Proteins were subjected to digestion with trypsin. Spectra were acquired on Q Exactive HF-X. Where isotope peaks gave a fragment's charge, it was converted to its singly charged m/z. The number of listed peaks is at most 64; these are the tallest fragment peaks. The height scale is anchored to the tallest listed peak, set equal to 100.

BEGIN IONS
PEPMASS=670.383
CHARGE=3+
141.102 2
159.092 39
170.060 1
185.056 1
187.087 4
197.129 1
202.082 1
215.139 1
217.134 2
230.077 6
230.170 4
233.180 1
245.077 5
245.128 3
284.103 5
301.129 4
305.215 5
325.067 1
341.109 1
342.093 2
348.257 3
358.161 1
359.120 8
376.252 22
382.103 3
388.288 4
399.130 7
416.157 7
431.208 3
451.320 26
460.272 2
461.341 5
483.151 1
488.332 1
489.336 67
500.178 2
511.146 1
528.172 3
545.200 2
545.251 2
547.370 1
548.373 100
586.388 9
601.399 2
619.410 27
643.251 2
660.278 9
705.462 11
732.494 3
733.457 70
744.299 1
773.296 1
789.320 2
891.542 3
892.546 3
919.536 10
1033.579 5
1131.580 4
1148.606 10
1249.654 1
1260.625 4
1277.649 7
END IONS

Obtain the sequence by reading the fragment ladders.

The precursor m/z of 670.383 at charge 3+ translates to a neutral mass of 2008.127 Da.

y series, read from the C-terminus, starting from water plus a proton (19.018):
y1 451.320: +432.302 = K(+304.21)
y2 548.373: +97.053 = P
y3 619.410: +71.037 = A
y4 732.494: +113.084 = L/I
Spacing between the final y ion and MH+: 1276.64 = a gap that this step does not resolve

b ladder, read from the N-terminal end, beginning with a proton (1.007):
b1 376.252: +375.245 = A with the terminal +304.21
b2 489.336: +113.084 = L/I
b3 586.388: +97.052 = P
b4 733.457: +147.069 = F
b5 919.536: +186.079 = W
b6 1033.579: +114.043 = N
b7 1148.606: +115.027 = D
b8 1277.649: +129.043 = E

With a calculated mass of 2008.128 Da, [+304.2071]-ALPFWNDEIAPK[+304.2071] is the matched peptide. Telling L from I takes more than these masses.

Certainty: near certain, 99%
Annotated peaks:
451.320: y1
548.373: y2
619.410: y3
732.494: y4
376.252: b1
489.336: b2
586.388: b3
733.457: b4
919.536: b5
1033.579: b6
1148.606: b7
1277.649: b8
601.399: y3-18
1131.580: b7-17
1260.625: b8-17
348.257: a1
461.341: a2
705.462: a4
891.542: a5
1249.654: a8
202.082: int(ND-28)
217.134: int(PF-28)
230.077: int(ND)
245.077: int(DE)
245.128: int(PF)
301.129: int(WN)
341.109: int(NDE-18)
358.161: int(DEI)
359.120: int(NDE)
416.157: int(WND)
431.208: int(PFW)
545.200: int(WNDE)
545.251: int(PFWN)
660.278: int(PFWND)
789.320: int(PFWNDE)
159.092: imm. W
305.215: intact tag